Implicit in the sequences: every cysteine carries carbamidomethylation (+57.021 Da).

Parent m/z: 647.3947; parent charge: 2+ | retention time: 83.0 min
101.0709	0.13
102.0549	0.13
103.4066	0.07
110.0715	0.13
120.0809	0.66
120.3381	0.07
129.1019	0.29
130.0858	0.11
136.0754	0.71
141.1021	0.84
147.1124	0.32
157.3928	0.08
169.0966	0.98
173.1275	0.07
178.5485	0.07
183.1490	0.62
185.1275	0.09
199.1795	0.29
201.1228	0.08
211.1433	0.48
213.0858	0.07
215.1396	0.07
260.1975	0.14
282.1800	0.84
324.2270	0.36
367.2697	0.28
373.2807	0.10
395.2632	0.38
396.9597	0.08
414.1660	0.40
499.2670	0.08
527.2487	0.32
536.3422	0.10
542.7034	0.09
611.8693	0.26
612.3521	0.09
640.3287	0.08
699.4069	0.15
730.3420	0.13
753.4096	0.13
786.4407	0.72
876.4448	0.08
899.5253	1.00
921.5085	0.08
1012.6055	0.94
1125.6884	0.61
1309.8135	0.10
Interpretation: APLLLSYYLIK
Confidence: very high
Mods: none
Elemental formula: C65H104N12O15
Precursor error: +0.3 ppm
Intensity explained: 80%
Bonds covered: 10 of 10
Taxon: Homo sapiens
Measured neutral mass: 1292.775 Da
Peak annotations:
147.1124,y1
260.1975,y2
373.2807,y3
536.3422,y4
699.4069,y5
786.4407,y6
899.5253,y7
1012.6055,y8
1125.6884,y9
611.8693,y10++
169.0966,b2
282.1800,b3
395.2632,b4
921.5085,b8
129.1019,y1-H2O
130.0858,y1-NH3
141.1021,a2
367.2697,a4
173.1275,LS-CO internal
183.1490,PL-CO internal
201.1228,LS internal
211.1433,PL internal
324.2270,PLL internal
414.1660,SYY internal
527.2487,LSYY internal
136.0754,immonium Y

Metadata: Taxon: Homo sapiens. Sample details: extract: diGly (K-epsilon-GG) ubiquitin remnant enrichment; method: triplex SILAC (light/medium/heavy), basic reversed-phase fractionation, Q Exactive; silac mix: light lenalidomide 1 uM, medium lenalidomide 0.1 uM, heavy DMSO; fraction: 5. Spectra were acquired by HCD fragmentation.